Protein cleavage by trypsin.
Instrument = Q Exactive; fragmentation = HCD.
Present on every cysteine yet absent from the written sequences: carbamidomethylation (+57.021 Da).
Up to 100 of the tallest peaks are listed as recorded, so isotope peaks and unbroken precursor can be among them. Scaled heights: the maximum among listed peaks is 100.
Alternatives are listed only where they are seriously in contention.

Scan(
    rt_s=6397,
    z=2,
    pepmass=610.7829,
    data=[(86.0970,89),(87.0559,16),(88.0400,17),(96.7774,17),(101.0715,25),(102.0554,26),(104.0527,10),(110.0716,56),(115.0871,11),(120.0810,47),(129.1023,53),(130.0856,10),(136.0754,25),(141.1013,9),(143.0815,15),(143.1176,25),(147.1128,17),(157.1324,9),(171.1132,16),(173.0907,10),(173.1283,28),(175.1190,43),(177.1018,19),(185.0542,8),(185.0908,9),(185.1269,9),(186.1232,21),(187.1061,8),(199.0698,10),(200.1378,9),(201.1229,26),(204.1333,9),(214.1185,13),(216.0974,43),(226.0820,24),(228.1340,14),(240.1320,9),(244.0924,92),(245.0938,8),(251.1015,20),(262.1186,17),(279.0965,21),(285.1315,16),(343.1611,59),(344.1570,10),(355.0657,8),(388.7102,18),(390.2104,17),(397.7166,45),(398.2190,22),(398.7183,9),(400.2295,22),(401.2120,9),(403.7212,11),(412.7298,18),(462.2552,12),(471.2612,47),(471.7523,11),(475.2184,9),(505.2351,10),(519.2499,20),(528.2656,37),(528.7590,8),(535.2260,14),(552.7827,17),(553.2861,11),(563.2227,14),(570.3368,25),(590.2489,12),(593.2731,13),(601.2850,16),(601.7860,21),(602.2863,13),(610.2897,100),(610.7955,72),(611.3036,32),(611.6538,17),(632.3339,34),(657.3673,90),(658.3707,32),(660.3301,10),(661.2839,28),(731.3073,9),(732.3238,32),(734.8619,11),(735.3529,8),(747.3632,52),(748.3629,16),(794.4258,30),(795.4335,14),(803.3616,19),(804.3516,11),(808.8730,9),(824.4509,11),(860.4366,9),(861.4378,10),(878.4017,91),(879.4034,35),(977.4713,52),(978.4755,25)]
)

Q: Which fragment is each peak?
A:
ion	m/z
imm L/I	86.0970
a1	87.0559
imm D	88.0400
imm Q	101.0715
imm E	102.0554
imm M	104.0527
y1	175.1190
a2	216.0974
b2-18	226.0820
b2	244.0924
b2 13C	245.0938
b3	343.1611
y3	390.2104
y4	519.2499
y5	632.3339
y6	747.3632
y6 13C	748.3629
y7	878.4017
y7 13C	879.4034
y8	977.4713
y8 13C	978.4755

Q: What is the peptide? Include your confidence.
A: NEVMDLESQR (confidence 99%)

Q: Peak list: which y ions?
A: y1, y3, y4, y5, y6, y7 and y8.

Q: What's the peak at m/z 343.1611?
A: m/z 343.1611 is labelled b3, which refers to the first 3 residues (NEV), charge 1+.